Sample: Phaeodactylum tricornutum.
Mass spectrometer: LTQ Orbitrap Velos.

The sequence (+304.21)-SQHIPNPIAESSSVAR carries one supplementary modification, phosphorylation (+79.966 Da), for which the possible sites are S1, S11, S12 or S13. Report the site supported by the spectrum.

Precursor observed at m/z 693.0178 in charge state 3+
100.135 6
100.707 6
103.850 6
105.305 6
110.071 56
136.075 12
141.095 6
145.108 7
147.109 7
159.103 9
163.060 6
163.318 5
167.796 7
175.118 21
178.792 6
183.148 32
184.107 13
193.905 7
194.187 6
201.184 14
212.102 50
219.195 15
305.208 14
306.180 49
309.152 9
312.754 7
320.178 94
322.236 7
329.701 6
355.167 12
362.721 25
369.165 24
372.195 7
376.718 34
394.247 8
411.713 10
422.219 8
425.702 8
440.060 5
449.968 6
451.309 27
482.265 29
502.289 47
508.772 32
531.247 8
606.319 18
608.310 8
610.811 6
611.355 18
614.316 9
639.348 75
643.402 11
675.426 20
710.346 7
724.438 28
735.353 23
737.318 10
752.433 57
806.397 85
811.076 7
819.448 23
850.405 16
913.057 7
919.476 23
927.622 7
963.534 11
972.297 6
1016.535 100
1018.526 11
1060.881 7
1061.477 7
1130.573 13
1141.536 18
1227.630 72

The site is S1, that is, (+304.21)-S(+79.97)QHIPNPIAESSSVAR. y8 at 806.397, y10 at 1016.535 and y12 at 1227.630 will fit S1 but will not fit S11. y8 at 806.397, y10 at 1016.535 and y12 at 1227.630: consistent with S1, not with S12. Ion(s) y8 at 806.397, y10 at 1016.535 and y12 at 1227.630: match for S1, no match for S13.

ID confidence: high
Annotation: 110.071 (imm. H) | 175.118 (y1) | 184.107 (int. PN-28) | 212.102 (int. PN) | 305.208 (cleaved tag) | 309.152 (int. PNP) | 320.178 (b3-98(2+)) | 369.165 (b3(2+)) | 376.718 (b4-98(2+)) | 425.702 (b4(2+)) | 482.265 (b6-98(2+)) | 502.289 (b2-98) | 508.772 (y10(2+)) | 531.247 (b6(2+)) | 606.319 (y6) | 614.316 (y12(2+)) | 639.348 (b3-98) | 735.353 (y7) | 737.318 (b3) | 752.433 (b4-98) | 806.397 (y8) | 850.405 (b4) | 919.476 (y9) | 963.534 (b6-98) | 1016.535 (y10) | 1061.477 (b6) | 1130.573 (y11) | 1141.536 (b7-17) | 1227.630 (y12)